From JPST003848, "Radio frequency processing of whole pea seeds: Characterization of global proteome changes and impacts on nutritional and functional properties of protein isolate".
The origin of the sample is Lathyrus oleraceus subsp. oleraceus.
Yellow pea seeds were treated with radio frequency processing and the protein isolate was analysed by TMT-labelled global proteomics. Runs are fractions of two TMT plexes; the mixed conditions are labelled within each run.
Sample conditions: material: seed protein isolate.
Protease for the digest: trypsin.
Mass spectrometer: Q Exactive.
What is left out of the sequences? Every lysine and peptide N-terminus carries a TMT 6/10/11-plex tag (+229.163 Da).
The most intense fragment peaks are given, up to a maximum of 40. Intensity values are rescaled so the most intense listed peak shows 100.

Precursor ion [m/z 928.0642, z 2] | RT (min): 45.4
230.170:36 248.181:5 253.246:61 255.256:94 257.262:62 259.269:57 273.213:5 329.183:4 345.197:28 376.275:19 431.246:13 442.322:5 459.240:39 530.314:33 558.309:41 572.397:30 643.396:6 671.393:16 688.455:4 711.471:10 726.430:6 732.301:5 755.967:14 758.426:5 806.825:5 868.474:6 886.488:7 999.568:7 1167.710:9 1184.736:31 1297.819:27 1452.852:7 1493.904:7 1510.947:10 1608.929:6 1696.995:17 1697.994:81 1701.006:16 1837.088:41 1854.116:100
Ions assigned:
* 376.275 = y(1) +K
* 572.397 = y(3) +PV
* 1184.736 = y(8)
* 1297.819 = y(9) +I
* 755.967 = y(11)(2+) +NV
* 345.197 = b(1) +D
* 459.240 = b(2) +N
* 558.309 = b(3) +V
* 671.393 = b(4) +I
* 758.426 = b(5) +S
* 886.488 = b(6) +Q
* 999.568 = b(7) +I
* 711.471 = y(4)-NH3
* 1167.710 = y(8)-NH3
* 1493.904 = y(11)-NH3
* 868.474 = b(6)-H2O
* 431.246 = a(2)
* 530.314 = a(3)
* 643.396 = a(4)
* 329.183 = int. ISQ
* 230.170 = cleaved tag
Top hit: DNVISQIQRPVK (99%)
Modifications: only the fixed ones
Elemental formula: C76[13C]8H145N21[15N]2O23
Intensity explained: 40%
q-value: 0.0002
Residues the ladder does not order: Q8-R9, P10-V11